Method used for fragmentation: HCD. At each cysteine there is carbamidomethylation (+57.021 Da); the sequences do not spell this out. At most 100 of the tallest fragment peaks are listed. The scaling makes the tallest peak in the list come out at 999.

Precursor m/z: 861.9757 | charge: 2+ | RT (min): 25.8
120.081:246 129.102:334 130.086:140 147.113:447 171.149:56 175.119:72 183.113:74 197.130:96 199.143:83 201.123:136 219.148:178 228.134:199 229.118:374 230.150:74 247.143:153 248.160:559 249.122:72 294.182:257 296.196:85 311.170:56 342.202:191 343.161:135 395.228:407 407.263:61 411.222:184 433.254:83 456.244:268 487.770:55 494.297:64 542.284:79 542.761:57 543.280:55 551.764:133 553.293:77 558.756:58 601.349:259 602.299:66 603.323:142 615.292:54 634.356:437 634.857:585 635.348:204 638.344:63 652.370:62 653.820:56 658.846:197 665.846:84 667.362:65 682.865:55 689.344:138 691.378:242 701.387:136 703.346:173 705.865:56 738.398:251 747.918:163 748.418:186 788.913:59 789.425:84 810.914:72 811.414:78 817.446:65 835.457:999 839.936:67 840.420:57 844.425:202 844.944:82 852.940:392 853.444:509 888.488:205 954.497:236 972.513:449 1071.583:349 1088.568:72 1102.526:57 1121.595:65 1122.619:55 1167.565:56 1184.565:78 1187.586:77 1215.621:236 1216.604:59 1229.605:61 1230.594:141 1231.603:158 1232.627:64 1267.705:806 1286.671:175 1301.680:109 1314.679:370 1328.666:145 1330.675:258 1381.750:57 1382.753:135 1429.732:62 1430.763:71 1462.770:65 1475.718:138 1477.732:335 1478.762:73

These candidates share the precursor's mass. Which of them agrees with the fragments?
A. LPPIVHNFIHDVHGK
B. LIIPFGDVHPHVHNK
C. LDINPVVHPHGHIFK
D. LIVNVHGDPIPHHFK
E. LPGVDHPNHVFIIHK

(C)
Matches (b and y ions) = 4 for A, 3 for B, 21 for C, 3 for D and 2 for E.

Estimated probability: 0.99
Assignments: 120.081 is imm. F, 129.102 is y1-H2O, 130.086 is y1-NH3, 147.113 is y1, 171.149 is int VV-CO, 197.130 is int PV, 199.143 is int VV, 201.123 is a2, 228.134 is int IN, 229.118 is b2, 294.182 is y2, 296.196 is int PVV, 311.170 is int NPV, 342.202 is b3, 343.161 is int DIN, 407.263 is y3, 433.254 is int PVVH, 456.244 is b4, 542.284 is int PHGHI, 553.293 is b5, 601.349 is y5, 634.356 is y11++, 634.857 is y11++ 13C, 652.370 is b6, 658.846 is b12++, 667.362 is int PVVHPH, 682.865 is y12-NH3++, 691.378 is y12++, 738.398 is y6, 747.918 is y13++, 748.418 is y13++ 13C, 788.913 is b14++, 835.457 is y7, 888.488 is b8, 972.513 is y8, 1071.583 is y9, 1267.705 is y11, 1381.750 is y12